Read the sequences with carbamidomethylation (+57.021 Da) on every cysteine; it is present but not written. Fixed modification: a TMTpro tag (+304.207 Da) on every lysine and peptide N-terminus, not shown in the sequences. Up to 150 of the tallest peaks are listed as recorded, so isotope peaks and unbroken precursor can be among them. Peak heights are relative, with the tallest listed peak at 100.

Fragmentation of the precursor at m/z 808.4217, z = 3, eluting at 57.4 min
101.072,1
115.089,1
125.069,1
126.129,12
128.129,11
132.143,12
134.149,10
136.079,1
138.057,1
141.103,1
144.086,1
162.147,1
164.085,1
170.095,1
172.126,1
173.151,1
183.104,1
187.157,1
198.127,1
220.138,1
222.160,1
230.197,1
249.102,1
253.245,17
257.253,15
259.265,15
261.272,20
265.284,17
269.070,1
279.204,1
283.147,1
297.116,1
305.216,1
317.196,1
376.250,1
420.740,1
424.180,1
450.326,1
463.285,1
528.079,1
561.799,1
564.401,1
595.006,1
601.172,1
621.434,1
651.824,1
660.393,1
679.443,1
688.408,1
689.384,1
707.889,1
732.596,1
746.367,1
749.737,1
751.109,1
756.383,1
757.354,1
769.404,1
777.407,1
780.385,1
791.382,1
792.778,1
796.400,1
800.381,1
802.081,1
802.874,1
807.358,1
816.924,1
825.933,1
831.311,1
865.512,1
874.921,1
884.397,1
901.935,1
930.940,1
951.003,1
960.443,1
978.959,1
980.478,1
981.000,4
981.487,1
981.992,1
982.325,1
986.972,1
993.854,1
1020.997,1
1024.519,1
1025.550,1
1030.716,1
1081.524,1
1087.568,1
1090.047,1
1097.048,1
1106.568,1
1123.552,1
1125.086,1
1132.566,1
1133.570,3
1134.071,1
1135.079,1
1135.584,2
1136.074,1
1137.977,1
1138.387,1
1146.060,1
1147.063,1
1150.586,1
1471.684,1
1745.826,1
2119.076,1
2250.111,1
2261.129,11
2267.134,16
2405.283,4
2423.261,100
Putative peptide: ASPQSGCRPGQEGEGGLK
Estimated probability: 0.60
Observed mass: 2422.243 Da
Peak assignments:
Imm-Q: 101.072
reporter ion: 126.129
reporter ion: 128.129
reporter ion: 132.143
reporter ion: 134.149
intact tag: 305.216
b1: 376.250
b2: 463.285
y2: 564.401
y3: 621.434
b10(2+): 651.824
b4: 688.408
y11-17(2+): 707.889
b12(2+): 780.385
y12(2+): 796.400
b13-17(2+): 800.381
b15(2+): 901.935
y16(2+): 981.000
b17(2+): 986.972
y17(2+): 1024.519
b14: 1745.826
p: 2423.261

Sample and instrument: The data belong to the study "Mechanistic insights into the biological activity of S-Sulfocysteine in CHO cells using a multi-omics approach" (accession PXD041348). The sample was sourced from Cricetulus griseus. Peptides were generated by digestion with trypsin. The spectra were recorded on timsTOF Pro.